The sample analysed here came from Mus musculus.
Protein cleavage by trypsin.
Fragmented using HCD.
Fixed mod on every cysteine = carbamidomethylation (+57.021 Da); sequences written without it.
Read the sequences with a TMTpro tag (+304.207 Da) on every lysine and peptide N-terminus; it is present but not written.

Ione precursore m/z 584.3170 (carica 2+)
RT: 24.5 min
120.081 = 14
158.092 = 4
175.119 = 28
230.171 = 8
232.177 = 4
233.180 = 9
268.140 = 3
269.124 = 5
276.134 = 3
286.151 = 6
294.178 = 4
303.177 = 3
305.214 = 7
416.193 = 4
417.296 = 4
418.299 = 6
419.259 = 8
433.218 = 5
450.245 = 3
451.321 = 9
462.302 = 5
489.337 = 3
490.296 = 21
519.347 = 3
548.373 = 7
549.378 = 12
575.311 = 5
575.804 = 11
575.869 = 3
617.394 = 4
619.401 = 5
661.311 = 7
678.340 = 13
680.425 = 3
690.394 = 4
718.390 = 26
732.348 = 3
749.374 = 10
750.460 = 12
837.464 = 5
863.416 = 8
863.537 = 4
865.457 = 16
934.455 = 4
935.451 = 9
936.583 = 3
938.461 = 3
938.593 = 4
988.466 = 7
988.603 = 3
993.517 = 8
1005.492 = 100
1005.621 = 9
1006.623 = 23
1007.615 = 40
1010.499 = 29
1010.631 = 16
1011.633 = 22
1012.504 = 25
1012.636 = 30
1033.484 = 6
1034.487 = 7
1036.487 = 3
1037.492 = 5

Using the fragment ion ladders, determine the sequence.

The 2+ precursor ion, m/z 584.3170, has neutral mass 1166.619 Da.

y ions, from the C-terminus, starting at water plus a proton (19.018):
y1 175.119: +156.101 = R
y2 303.177: +128.058 = Q
y3 450.245: +147.068 = F
y5 678.340: +228.095 = a gap that may be D + L/I, or E + V, or M + P, or N + N (this step gives no order)
y6 749.374: +71.034 = A
Step from the final y ion to the whole peptide (MH+): 418.25 = N with the terminal +304.21

b series from the N-terminal end, starting value H+ (1.007):
b1 419.259: +418.252 = N with the terminal +304.21
b2 490.296: +71.037 = A
b4 718.390: +228.094 = a gap that may be D + L/I, or E + V, or M + P, or N + N (this step gives no order)
b5 865.457: +147.067 = F
b6 993.517: +128.060 = Q
(MH+ - H2O) less the final b ion: 156.10 = R

From these steps alone: NA[gap 228.094]FQR.

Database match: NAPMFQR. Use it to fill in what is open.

PM accounts for the 228.094 gap (calc. 228.093).
Total: 1166.619 Da calculated, 1166.619 Da from the precursor.

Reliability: 0.98
What each peak is: y(1) 175.119; b(4) 718.390; b(2) 490.296; b(5) 865.457; immonium F 120.081; y(5) 678.340; prec-NH3(2+) 575.804; y(6) 749.374; b(6) 993.517; b(1) 419.259; y(5)-NH3 661.311; cleaved tag 305.214; y(2)-NH3 286.151; prec-H2O(2+) 575.311; a(2) 462.302; a(5) 837.464; y(3)-NH3 433.218; y(1)-NH3 158.092; a(4) 690.394; y(2) 303.177; y(6)-NH3 732.348; y(3) 450.245